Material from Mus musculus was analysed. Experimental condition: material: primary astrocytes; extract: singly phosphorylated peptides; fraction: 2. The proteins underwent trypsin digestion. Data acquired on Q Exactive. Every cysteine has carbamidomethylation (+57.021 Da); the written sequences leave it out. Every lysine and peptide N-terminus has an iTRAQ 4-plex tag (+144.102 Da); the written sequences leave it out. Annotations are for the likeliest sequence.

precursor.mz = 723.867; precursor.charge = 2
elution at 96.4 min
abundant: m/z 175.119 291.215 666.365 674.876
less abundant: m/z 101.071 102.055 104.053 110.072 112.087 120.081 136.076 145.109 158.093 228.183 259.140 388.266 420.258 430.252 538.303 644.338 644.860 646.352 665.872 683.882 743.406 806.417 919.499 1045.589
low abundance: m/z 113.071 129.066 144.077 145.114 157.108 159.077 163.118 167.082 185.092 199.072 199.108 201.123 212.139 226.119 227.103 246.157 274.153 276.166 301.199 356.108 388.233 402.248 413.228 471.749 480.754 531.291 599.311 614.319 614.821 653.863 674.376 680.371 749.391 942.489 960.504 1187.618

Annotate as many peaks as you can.
175.12 is y1 +R | 276.17 is y2 +T | 680.37 is y6 | 274.15 is b1 +E | 430.25 is b2 +R | 157.11 is y1-H2O | 158.09 is y1-NH3 | 259.14 is y2-NH3 | 749.39 is y7-H3PO4 | 806.42 is y8-H3PO4 | 919.50 is y9-H3PO4 | 538.30 is y10-H3PO4^2+ | 413.23 is b2-NH3 | 960.50 is b8-H3PO4 | 480.75 is b8-H3PO4^2+ | 246.16 is a1 | 674.88 is precursor-H3PO4^2+ | 102.06 is imm. E | 112.09 is imm. R-NH3 | 120.08 is imm. F | 145.11 is intact tag

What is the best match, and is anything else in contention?
ERLGS(+79.97)FGSITR
Certainty: fairly confident
Also possible: ERLGSFGS(+79.97)ITR (doubtful)
Too few site-determining ions to place the modification firmly.

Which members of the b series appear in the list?
b1 and b2.

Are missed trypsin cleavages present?
The count is 1, after R2.

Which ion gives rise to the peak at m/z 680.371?
What appears at m/z 680.371 is y6, namely the last 6 residues (FGSITR), charge 1+.

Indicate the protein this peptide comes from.
Filamin-C (Flnc, Q8VHX6), residues 2230 to 2240.